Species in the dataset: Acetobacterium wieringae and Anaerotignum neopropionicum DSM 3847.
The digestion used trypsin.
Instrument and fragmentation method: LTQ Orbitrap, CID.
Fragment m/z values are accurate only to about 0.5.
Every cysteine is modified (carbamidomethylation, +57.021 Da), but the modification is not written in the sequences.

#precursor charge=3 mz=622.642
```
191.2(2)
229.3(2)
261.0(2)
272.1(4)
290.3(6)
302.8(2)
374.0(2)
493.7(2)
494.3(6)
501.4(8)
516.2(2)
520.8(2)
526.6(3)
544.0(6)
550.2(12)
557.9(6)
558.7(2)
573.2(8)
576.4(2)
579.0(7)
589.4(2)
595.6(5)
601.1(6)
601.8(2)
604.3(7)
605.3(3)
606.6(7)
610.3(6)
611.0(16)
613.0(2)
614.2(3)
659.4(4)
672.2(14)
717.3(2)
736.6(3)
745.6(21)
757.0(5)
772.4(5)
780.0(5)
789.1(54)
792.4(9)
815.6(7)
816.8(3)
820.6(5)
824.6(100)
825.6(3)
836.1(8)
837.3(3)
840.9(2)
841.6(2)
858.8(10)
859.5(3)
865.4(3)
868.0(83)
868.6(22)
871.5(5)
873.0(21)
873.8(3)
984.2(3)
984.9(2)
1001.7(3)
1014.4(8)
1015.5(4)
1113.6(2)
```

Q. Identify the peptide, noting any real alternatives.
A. MSASM[Oxidation]DLIGQVLGKEDR
Match confidence: high

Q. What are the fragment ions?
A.
604.3 y(5)
1001.7 y(9)
501.4 y(9)++
557.9 y(10)++
672.2 y(12)++
745.6 y(13)++
824.6 y(15)++
550.2 y(15)+++
868.0 y(16)++
865.4 b(8)
573.2 y(16)-H2O+++
191.2 a(2)
789.1 y(14)++ or b(15)++
605.3 y(5) isotope

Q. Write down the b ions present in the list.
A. b8.